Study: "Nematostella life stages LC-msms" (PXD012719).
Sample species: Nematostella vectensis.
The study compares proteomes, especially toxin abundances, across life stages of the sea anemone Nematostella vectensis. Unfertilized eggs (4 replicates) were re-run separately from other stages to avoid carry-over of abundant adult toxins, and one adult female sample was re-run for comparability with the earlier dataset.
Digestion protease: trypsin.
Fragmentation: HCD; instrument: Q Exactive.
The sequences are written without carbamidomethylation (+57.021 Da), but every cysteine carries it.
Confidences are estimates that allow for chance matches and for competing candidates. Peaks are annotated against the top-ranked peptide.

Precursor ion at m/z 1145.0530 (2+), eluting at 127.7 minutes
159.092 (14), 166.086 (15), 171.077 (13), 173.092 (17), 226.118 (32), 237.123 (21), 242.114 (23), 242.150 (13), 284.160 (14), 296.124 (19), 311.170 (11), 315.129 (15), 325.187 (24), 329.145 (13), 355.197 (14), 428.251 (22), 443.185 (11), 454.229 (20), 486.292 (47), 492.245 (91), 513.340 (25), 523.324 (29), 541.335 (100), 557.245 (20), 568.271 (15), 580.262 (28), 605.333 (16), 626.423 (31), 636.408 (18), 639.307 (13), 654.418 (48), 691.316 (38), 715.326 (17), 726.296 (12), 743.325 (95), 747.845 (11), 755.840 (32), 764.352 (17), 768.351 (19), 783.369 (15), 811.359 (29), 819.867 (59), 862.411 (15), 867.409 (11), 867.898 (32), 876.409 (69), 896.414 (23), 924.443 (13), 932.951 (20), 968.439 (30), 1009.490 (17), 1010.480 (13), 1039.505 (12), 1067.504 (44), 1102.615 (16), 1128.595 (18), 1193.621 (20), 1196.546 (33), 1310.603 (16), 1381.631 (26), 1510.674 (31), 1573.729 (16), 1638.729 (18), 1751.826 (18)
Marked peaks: W immonium at 159.092, y1 at 166.086, int TA at 173.092, int PQ at 226.118, y2 at 237.123, int QL at 242.150, int ENA at 315.129, int PQV at 325.187, int AEQ at 329.145, int NAEQ at 443.185, int PQVE at 454.229, int PQVEN at 568.271, b5 at 580.262, int PQVENA at 639.307, b12(2+) at 691.316, a6 at 715.326, b6-NH3 at 726.296, b6 at 743.325, b13(2+) at 755.840, b14-NH3(2+) at 811.359, b14(2+) at 819.867, b15-H2O(2+) at 867.409, b15-NH3(2+) at 867.898, b15(2+) at 876.409, b16-NH3(2+) at 924.443, b16(2+) at 932.951, b8 at 968.439, a9 at 1039.505, b9 at 1067.504, b10 at 1196.546, b11 at 1310.603, b12 at 1381.631, b13 at 1510.674, b14 at 1638.729, b15 at 1751.826
Top candidate: WAGHQYPQVENAEQLLSTAF
Estimated confidence: secure
Mods: none | Calculated mass: 2288.0862 Da | Intensity explained: 55% | Bond coverage: 13 of 19 | Protein: EF-hand domain-containing protein (NEMVEDRAFT_v1g247152, A7SSK5) | Precursor neutral mass: 2288.091 Da | Order not fixed by the main ion series: W1-Q5, P7-Q8, S17-T18